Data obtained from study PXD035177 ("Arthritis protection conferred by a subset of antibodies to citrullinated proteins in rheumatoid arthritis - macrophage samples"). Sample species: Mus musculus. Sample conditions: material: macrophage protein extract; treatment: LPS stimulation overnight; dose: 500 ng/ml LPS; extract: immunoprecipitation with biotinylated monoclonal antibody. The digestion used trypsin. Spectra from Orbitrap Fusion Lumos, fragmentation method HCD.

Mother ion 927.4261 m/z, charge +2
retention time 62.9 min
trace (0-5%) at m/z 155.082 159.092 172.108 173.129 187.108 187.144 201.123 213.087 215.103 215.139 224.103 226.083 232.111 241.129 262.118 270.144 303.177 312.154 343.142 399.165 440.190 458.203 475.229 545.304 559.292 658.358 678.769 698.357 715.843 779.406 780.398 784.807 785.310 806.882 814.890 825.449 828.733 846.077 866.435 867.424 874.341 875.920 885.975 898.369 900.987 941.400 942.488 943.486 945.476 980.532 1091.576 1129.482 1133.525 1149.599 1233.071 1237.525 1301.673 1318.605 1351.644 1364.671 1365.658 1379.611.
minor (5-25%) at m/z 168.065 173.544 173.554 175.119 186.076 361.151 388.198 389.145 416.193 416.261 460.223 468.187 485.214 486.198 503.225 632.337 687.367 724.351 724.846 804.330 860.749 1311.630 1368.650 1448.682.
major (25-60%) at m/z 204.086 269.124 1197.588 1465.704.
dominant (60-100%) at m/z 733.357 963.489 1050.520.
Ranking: {"AN[-17.0265]GYPGNFSPSFSELQR": "more likely than not"}
Observed mass: 1852.838 Da
Assignments: 155.08 is internal PG | 175.12 is y1 | 226.08 is b3 | 262.12 is internal NF | 269.12 is internal PGN | 303.18 is y2 | 361.15 is a4 | 389.15 is b4 | 416.19 is internal PGNF | 416.26 is y3 | 458.20 is a5 | 468.19 is b5-H2O | 486.20 is b5 | 503.23 is internal PGNFS | 545.30 is y4 | 632.34 is y5 | 724.35 is y13-H2O^2 | 724.85 is y13-NH3^2 | 733.36 is y13^2 | 779.41 is y6 | 804.33 is b8 | 814.89 is y14^2 | 866.44 is y7 | 874.34 is b9-NH3 | 945.48 is y8-H2O | 963.49 is y8 | 1050.52 is y9 | 1197.59 is y10 | 1311.63 is y11 | 1368.65 is y12 | 1448.68 is y13-NH3 | 1465.70 is y13